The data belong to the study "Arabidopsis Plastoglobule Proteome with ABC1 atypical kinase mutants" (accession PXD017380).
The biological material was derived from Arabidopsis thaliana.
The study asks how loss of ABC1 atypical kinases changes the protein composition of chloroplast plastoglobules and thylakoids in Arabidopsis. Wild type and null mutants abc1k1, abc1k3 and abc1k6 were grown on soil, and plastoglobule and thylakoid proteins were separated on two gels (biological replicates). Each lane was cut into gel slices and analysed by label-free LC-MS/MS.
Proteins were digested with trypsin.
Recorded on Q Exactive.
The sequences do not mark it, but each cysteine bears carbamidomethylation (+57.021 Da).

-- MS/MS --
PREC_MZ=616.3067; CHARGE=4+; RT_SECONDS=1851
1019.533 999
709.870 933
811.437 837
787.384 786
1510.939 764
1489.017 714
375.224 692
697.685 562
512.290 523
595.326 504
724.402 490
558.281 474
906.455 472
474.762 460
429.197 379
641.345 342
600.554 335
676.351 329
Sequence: SFHGLVVAHALNGDEQGAM[Oxidation]HSLR
Chance of being right: 90%
Chemical formula: C105H164N34O33S
Calculated monoisotopic mass: 2461.1921 Da
Cleavages seen: 9 of 22
Fragment ions: b10 at 1019.533, b14++ at 709.870, b8 at 811.437, y7 at 787.384, y20+++ at 697.685, y4 at 512.290, y5-CH4SO at 595.326, b9++ at 474.762, b4 at 429.197, b6 at 641.345